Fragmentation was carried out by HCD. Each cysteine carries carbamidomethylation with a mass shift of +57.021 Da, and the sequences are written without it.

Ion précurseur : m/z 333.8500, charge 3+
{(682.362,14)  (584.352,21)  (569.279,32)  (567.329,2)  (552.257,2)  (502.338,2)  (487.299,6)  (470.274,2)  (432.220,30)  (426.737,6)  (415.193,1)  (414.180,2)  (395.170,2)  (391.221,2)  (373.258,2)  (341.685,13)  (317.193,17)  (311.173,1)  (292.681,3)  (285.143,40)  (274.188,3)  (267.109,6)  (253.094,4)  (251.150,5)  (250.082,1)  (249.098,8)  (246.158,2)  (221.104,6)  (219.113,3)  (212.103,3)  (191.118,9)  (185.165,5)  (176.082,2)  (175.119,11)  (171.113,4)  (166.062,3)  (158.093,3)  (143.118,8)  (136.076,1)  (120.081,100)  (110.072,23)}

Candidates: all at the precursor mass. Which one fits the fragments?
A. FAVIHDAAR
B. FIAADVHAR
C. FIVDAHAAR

The answer is A.

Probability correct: 99%
Assigned peaks: 110.072 is H immonium | 120.081 is F immonium | 143.118 is internal AV-CO | 158.093 is y1-NH3 | 171.113 is internal AV | 175.119 is y1 | 191.118 is a2 | 219.113 is b2 | 246.158 is y2 | 251.150 is internal IH | 253.094 is internal HD | 285.143 is y5(2+) | 317.193 is y3 | 341.685 is y6(2+) | 391.221 is y7(2+) | 395.170 is internal HDAA | 415.193 is y4-NH3 | 426.737 is y8(2+) | 432.220 is y4 | 552.257 is y5-NH3 | 569.279 is y5 | 682.362 is y6